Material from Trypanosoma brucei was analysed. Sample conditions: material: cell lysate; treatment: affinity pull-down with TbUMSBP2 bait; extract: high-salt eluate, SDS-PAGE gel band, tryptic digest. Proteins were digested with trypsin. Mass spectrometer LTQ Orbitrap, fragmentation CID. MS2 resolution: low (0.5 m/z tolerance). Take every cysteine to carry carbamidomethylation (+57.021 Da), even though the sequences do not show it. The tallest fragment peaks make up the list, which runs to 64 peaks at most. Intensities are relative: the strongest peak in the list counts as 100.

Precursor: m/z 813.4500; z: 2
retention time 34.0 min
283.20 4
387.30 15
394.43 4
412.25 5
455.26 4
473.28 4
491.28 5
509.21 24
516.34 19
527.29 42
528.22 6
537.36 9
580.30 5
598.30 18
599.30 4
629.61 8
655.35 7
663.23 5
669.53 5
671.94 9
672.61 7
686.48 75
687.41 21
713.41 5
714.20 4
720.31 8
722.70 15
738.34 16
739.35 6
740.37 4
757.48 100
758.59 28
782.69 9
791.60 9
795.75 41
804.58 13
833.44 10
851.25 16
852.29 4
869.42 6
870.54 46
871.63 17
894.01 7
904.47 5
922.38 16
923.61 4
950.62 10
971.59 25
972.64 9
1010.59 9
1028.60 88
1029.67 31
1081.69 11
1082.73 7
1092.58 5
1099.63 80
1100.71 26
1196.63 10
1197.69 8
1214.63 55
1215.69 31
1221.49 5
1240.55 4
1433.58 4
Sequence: [-17.0265]-QATKDAGTIAGLEVLR
Assignment confidence: 99%
Modified residues: cyclisation to pyroglutamate on the N-terminus
Molecular formula: C70H120N20O24
Intensity explained: 82%
Measured neutral mass: 1624.885 Da
What each peak is: 757.48 y7; 1028.60 y10; 1099.63 y11; 686.48 y6; 1214.63 y12; 870.54 y8; 527.29 b5; 1215.69 y12 isotope; 1029.67 y10 isotope; 758.59 y7 isotope; 1100.71 y11 isotope; 971.59 y9; 509.21 b5-H2O; 687.41 y6 isotope; 516.34 y4; 598.30 b6; 871.63 y8 isotope; 738.34 b8-H2O; 922.38 b10-H2O; 722.70 y14^2; 387.30 y3; 804.58 precursor-H2O^2; 1081.69 y11-H2O; 1196.63 y12-H2O; 972.64 y9 isotope; 1010.59 y10-H2O; 671.94 y13^2; 629.61 y5; 655.35 b7; 528.22 b5 isotope; 869.42 b9; 1221.49 b13-H2O; 580.30 b6-H2O; 1092.58 b12-H2O; 412.25 b4; 669.53 y6-NH3; 713.41 y14-H2O^2; 599.30 b6 isotope